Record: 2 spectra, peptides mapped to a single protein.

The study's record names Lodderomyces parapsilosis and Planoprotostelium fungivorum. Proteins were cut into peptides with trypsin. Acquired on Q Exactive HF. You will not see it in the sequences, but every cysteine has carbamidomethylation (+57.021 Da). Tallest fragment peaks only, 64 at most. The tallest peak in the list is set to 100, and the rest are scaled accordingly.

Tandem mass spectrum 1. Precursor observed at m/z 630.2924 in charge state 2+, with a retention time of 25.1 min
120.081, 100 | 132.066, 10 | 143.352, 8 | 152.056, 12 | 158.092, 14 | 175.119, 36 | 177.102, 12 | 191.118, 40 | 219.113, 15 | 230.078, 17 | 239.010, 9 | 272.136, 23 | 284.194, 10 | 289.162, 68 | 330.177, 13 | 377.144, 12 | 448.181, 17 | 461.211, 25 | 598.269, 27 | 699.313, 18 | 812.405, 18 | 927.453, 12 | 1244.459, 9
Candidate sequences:
  AFNDLTHGDNR (99%)
Assignments: 120.081 (Imm-F), 158.092 (y1-NH3), 175.119 (y1), 191.118 (a2), 219.113 (b2), 230.078 (ND internal), 272.136 (y2-NH3), 289.162 (y2), 377.144 (FND internal), 448.181 (b4), 461.211 (y4), 598.269 (y5), 699.313 (y6), 812.405 (y7)

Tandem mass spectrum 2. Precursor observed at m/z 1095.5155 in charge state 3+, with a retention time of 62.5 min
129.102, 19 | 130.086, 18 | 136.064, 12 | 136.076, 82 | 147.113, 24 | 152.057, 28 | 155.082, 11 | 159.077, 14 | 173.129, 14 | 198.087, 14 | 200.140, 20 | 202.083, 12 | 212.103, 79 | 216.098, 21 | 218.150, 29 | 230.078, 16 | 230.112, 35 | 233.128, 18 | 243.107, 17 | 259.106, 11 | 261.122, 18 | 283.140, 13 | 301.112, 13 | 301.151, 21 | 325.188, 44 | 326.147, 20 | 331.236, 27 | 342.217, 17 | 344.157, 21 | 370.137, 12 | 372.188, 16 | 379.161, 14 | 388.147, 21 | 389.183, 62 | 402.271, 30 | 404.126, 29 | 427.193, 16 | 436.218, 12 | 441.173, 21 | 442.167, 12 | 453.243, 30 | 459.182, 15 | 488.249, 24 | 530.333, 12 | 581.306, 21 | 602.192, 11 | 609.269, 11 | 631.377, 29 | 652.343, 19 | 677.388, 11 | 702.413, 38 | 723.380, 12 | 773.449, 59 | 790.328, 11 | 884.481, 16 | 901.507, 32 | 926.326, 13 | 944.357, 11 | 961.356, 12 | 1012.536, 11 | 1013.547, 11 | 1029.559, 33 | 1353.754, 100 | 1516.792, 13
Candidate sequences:
  GTNDACDQVYEATQNTYPNLQQAATQALAK (90%)
Assignments: 129.102 (y1-H2O), 130.086 (y1-NH3), 136.076 (Imm-Y), 147.113 (y1), 159.077 (b2), 198.087 (TN-H2O internal), 200.140 (y2-H2O), 202.083 (ND-CO internal), 212.103 (PN internal), 216.098 (TN internal), 218.150 (y2), 230.078 (ND internal), 230.112 (TQ internal), 233.128 (YP-CO internal), 243.107 (QN internal), 261.122 (YP internal), 283.140 (ATQ-H2O internal), 301.112 (NDA internal), 301.151 (ATQ internal), 325.188 (PNL internal), 326.147 (TQN-H2O internal), 331.236 (y3), 344.157 (TQN internal), 370.137 (b4-H2O), 372.188 (QAAT internal), 379.161 (NTY internal), 388.147 (b4), 402.271 (y4), 404.126 (CDQ internal), 441.173 (b5-H2O), 453.243 (PNLQ internal), 459.182 (b5), 488.249 (YPNL internal), 530.333 (y5), 581.306 (PNLQQ internal), 602.192 (b6-NH3), 631.377 (y6), 652.343 (PNLQQA internal), 677.388 (y13++), 702.413 (y7), 773.449 (y8), 884.481 (y9-NH3), 901.507 (y9), 944.357 (b9-NH3), 961.356 (b9), 1012.536 (y10-NH3), 1013.547 (y10-NH3 isotope), 1029.559 (y10), 1353.754 (y13), 1516.792 (y14)

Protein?
Peptidase S53 domain-containing protein (PROFUN_15294, A0A2P6MMB1, Planoprotostelium fungivorum).

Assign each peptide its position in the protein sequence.
GTNDACDQVYEATQNTYPNLQQAATQALAK (406-435), AFNDLTHGDNR (637-647).

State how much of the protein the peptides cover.
They cover 41 of 690 residues (6%).